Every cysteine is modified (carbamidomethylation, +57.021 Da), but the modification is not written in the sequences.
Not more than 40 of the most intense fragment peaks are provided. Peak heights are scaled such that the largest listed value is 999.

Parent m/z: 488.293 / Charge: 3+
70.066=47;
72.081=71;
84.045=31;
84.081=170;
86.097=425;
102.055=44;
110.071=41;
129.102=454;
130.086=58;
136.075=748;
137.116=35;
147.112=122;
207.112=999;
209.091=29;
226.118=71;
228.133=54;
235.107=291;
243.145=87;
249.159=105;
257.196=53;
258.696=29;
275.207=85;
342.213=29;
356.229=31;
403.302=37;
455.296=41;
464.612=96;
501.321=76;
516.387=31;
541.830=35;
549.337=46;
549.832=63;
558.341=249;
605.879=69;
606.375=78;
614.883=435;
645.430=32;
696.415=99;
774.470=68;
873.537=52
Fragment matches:
mz,ion
72.081,Imm-V
84.045,Imm-E-H2O
84.081,Imm-K-NH3
86.097,Imm-L/I
102.055,Imm-E
129.102,y1-H2O
130.086,y1-NH3
136.075,Imm-Y
147.112,y1
207.112,a2
228.133,internal IN
235.107,b2
243.145,internal NK
257.196,y2-H2O
258.696,y4^2
275.207,y2
342.213,internal NKV
356.229,internal INK
403.302,y3
455.296,internal INKV
464.612,y11^3
501.321,y8^2
516.387,y4
549.337,y9-H2O^2
549.832,y9-NH3^2
558.341,y9^2
605.879,y10-H2O^2
606.375,y10-NH3^2
614.883,y10^2
645.430,y5
696.415,y11^2
774.470,y6
873.537,y7
Ranked matches:
1. AYINKVEELKKK (prob. 0.99)
Calculated mass: 1461.8555 Da; Intensity explained: 94%; Cleavages seen: 11 of 11; Protein match: Acyl-CoA-binding protein (DBI, P07108); Residues: 73-84; Organism: Homo sapiens; Measured neutral mass: 1461.857 Da; Order not fixed by the main ion series: none

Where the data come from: Origin (species): Homo sapiens. Experimental condition: strain: U2OS; material: cells; method: SILAC labelling, Q Exactive. Peptides were produced with trypsin as the protease. Fragmentation by HCD.